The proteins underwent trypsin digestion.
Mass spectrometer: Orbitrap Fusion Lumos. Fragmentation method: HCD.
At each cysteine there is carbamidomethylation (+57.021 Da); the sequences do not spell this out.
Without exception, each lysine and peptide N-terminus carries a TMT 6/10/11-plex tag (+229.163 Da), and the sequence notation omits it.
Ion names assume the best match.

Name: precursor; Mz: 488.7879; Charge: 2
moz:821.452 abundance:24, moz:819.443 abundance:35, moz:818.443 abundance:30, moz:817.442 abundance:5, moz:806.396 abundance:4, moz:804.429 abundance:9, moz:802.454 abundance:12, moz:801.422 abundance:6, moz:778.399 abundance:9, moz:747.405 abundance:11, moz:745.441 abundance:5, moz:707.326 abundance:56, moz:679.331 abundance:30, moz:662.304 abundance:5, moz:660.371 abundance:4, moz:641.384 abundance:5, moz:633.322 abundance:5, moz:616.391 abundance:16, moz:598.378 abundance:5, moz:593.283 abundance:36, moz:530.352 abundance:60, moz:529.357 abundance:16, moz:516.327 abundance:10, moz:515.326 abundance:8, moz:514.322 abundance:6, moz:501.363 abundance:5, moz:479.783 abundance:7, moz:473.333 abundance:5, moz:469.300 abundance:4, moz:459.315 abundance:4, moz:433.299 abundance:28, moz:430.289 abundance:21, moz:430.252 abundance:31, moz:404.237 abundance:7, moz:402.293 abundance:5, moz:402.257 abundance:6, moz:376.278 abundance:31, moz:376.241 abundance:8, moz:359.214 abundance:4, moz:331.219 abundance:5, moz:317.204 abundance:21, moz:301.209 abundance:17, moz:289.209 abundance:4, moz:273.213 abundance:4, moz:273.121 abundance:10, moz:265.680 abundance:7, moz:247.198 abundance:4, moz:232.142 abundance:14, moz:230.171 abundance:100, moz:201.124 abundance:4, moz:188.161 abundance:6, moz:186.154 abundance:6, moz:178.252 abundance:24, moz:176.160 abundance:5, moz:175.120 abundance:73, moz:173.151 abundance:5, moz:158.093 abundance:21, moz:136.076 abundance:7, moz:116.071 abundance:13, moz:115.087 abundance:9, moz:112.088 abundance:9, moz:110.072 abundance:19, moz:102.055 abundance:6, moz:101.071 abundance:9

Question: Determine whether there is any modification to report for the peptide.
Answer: Modifications to report: none.

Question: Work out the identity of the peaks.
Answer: y1 = 175.120, y6 = 660.371, b1 = 317.204, b2 = 430.289, b3 = 529.357, b4 = 616.391, b6 = 802.454, y1-NH3 = 158.093, y2-NH3 = 273.121, b4-H2O = 598.378, a1 = 289.209, a2 = 402.293, a3 = 501.363, prec-H2O 2+ = 479.783, imm R-NH3 = 112.088, cleaved tag = 230.171

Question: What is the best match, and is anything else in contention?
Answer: SLVSADR, 0.95

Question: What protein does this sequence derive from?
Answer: GCN5-related N-acetyltransferase (Dhaf_0974, B8FYE7), residues 15 to 21.

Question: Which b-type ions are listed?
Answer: b1, b2, b3, b4 and b6.